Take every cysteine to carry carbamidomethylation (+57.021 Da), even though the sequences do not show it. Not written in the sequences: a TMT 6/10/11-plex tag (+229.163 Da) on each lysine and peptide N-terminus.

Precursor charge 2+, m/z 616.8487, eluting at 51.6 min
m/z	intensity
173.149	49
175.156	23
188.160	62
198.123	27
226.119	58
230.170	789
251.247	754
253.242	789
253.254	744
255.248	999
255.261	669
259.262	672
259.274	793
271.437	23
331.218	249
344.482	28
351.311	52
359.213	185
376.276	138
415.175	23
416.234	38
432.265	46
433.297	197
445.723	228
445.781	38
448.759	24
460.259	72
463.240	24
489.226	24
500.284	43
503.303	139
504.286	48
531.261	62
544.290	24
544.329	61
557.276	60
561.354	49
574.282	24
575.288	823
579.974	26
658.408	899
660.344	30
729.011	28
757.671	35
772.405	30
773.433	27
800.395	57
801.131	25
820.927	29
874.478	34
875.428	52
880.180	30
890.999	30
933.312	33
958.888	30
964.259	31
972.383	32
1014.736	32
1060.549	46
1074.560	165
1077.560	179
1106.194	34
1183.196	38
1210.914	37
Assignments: 376.276 (y(1)+); 433.297 (y(2)+); 561.354 (y(3)+); 658.408 (y(4)+); 773.433 (y(5)+); 874.478 (y(6)+); 359.213 (b(1)+); 460.259 (b(2)+); 575.288 (b(3)+); 800.395 (b(5)+); 544.329 (y(3)-NH3+); 557.276 (b(3)-H2O+); 331.218 (a(1)+); 432.265 (a(2)+); 772.405 (a(5)+); 230.170 (tag ion)
Leading candidate: ETDPQGK
Reliability: confident, 99%
Molecular formula: C47[13C]8H91N11[15N]2O18 | Monoisotopic mass: 1231.6814 Da | Share of listed intensity explained: 33% | Cleavages seen: 6 of 6 | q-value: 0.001 | Order taken from the database: none

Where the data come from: Source organism: Mytilus galloprovincialis. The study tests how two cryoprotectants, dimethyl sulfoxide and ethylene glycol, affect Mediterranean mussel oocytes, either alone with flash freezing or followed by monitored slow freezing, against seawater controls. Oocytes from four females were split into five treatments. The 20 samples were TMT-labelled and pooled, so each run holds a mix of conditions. Sample details: material: oocytes; multiplexed conditions: seawater control, DMSO 1.5 M, ethylene glycol 1.5 M, each cryoprotectant with flash freezing or monitored slow freezing; fraction: 2. The protease here was trypsin. The experiment used LTQ Orbitrap Elite as its mass spectrometer.